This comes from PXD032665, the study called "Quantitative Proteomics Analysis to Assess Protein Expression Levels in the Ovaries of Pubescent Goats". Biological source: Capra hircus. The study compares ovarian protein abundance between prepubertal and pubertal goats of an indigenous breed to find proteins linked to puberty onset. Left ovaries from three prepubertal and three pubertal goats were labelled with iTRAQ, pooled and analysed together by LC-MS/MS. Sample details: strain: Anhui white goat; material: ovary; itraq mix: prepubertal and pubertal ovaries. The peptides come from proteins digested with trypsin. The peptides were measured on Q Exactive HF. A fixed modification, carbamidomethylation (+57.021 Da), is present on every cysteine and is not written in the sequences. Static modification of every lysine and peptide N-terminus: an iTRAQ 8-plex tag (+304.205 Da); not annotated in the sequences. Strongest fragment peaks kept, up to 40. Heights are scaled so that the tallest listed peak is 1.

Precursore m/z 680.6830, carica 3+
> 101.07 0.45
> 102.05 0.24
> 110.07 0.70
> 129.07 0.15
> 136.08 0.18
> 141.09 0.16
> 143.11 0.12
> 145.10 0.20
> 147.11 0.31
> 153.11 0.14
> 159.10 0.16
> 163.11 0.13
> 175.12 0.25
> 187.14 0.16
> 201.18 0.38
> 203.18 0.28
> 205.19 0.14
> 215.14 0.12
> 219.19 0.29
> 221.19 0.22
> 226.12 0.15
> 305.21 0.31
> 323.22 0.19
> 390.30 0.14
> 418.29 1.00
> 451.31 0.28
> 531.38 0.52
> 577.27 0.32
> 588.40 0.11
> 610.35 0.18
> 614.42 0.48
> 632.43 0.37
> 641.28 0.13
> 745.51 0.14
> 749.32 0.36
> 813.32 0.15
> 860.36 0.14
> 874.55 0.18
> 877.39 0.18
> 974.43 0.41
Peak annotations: [(101.07, "imm Q"), (102.05, "imm E"), (175.12, "y1+"), (305.21, "whole tag"), (390.30, "a1+"), (418.29, "b1+"), (531.38, "b2+"), (577.27, "y5-CH4SO+"), (614.42, "b3-H2O+"), (632.43, "b3+"), (641.28, "y5+"), (745.51, "b4+"), (749.32, "y7-CH4SO+"), (813.32, "y7+"), (874.55, "b5+"), (974.43, "y9-CH4SO+")]
Top candidate: LLTLEQPQGDSMM[+15.9949]TR [0.50]; alternatively LLTLEQPQGDSM[+15.9949]MTR [0.45]
Observed mass: 2039.027 Da